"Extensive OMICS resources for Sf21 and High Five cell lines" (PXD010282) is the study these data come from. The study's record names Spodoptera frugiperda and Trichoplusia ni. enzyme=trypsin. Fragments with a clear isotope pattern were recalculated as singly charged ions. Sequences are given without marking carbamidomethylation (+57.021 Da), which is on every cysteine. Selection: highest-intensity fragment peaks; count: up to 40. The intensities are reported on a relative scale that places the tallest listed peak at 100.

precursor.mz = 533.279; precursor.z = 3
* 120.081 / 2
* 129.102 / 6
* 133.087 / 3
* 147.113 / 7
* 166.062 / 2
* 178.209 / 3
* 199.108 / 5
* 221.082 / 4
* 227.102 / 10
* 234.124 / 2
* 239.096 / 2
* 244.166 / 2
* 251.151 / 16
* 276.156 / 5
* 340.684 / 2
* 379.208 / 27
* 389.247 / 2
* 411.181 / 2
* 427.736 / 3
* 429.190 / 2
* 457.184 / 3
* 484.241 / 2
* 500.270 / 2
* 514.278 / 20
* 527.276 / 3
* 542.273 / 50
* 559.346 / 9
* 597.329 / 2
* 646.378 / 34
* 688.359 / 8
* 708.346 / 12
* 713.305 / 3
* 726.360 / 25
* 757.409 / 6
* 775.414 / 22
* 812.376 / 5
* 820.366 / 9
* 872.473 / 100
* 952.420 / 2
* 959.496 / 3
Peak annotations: 129.102 is y1-18, 147.113 is y1, 199.108 is int(PE-28), 227.102 is int(PE), 251.151 is b2, 276.156 is y2, 379.208 is b3, 427.736 is y8-18^2, 429.190 is int(HQY), 484.241 is int(PESGL), 514.278 is a4, 527.276 is parent-18^3, 542.273 is b4, 559.346 is y5, 597.329 is int(PESGLL), 646.378 is y6, 708.346 is b6-18, 726.360 is b6, 757.409 is y7-18, 775.414 is y7, 872.473 is y8
Proposed sequence: IHQYPSPESGLLEK (firm)
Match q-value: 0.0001 | Protein match: AP-3 complex subunit delta (LOC113493523, A0A7E5VGD4) | Order not shown by the fragments: I1-H2, P5-S6, G10-L12